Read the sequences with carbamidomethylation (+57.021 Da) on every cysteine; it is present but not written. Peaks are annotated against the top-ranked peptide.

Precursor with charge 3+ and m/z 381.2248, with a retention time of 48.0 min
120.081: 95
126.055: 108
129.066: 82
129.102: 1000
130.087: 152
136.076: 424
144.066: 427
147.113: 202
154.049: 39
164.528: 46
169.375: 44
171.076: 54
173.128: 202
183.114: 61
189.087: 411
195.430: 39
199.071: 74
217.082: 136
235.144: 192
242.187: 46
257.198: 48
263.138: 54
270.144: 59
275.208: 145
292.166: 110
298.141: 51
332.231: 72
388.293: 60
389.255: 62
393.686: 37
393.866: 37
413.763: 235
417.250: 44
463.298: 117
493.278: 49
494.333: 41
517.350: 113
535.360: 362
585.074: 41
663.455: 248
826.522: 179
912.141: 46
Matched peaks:
- 147.113: y1
- 275.208: y2
- 388.293: y3
- 535.360: y4
- 663.455: y5
- 332.231: y5++
- 826.522: y6
- 413.763: y6++
- 463.298: y7++
- 217.082: b2
- 129.102: y1-H2O
- 130.087: y1-NH3
- 257.198: y2-H2O
- 517.350: y4-H2O
- 199.071: b2-H2O
- 298.141: b3-H2O
- 189.087: a2
- 235.144: internal-VY-CO
- 242.187: internal-LK
- 263.138: internal-VY
- 292.166: internal-YK
- 389.255: internal-KFL
- 120.081: Imm-F
- 136.076: Imm-Y
ID: DTVYKFLKK (0.99)
Precursor mass error: -1.5 ppm
Matched intensity: 76%

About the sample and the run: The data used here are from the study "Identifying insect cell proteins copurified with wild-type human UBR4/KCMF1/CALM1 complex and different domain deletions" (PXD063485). Derived from Trichoplusia ni. Sample details: strain: High Five cells; material: purified recombinant human UBR4/KCMF1/CALM1 complex with copurified insect proteins; extract: HisTrap affinity and size-exclusion purification. enzyme=Asp-N. How were the spectra acquired? On Orbitrap Exploris 480, using HCD.